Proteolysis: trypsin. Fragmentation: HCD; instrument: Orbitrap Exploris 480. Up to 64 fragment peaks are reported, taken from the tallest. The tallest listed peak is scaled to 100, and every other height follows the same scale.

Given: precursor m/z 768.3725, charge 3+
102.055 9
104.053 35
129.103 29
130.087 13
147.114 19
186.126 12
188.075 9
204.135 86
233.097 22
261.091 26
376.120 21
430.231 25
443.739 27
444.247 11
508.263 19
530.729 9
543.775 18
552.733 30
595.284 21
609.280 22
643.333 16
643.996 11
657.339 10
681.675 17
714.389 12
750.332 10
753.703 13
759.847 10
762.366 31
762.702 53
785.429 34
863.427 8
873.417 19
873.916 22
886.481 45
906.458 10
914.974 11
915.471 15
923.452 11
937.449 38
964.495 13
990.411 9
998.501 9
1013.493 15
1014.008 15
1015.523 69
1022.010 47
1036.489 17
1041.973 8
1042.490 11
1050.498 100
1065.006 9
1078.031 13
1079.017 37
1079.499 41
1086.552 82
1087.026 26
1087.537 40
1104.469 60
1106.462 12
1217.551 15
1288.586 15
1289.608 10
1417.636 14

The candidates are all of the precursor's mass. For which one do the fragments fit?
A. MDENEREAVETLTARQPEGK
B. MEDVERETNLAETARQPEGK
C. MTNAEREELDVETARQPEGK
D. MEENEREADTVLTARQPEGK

MEDVERETNLAETARQPEGK, listed as B. For the b and y ions, the match counts are 15 for A, 29 for B, 17 for C and 15 for D.

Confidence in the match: 0.99
Fragment matches: 1050.498 [b18^2], 204.135 [y2], 1086.552 [y10], 1015.523 [y9], 1104.469 [b9], 762.702 [parent-17^3], 1022.010 [y18^2], 886.481 [y8], 937.449 [b16^2], 1079.017 [b19^2], 104.053 [immonium M], 785.429 [y7], 762.366 [parent-18^3], 552.733 [b9^2], 129.103 [y1-18], 443.739 [y8^2], 261.091 [b2], 430.231 [y4], 873.916 [b15^2 iso1], 233.097 [a2], 609.280 [b10^2], 376.120 [b3], 147.114 [y1], 508.263 [y9^2], 873.417 [b15^2], 543.775 [y10^2], 681.675 [y18^3], 643.333 [y17^3], 1288.586 [b11], 1217.551 [b10], 915.471 [y16^2 iso1], 1013.493 [y18-17^2], 1417.636 [b12], 1078.031 [y19-17^2], 130.087 [y1-17], 964.495 [y17^2], 186.126 [y2-18], 714.389 [y6], 914.974 [y16^2], 759.847 [b13^2], 657.339 [y12^2], 906.458 [y16-17^2], 998.501 [y9-17], 102.055 [immonium E], 990.411 [b8], 1041.973 [b18-17^2]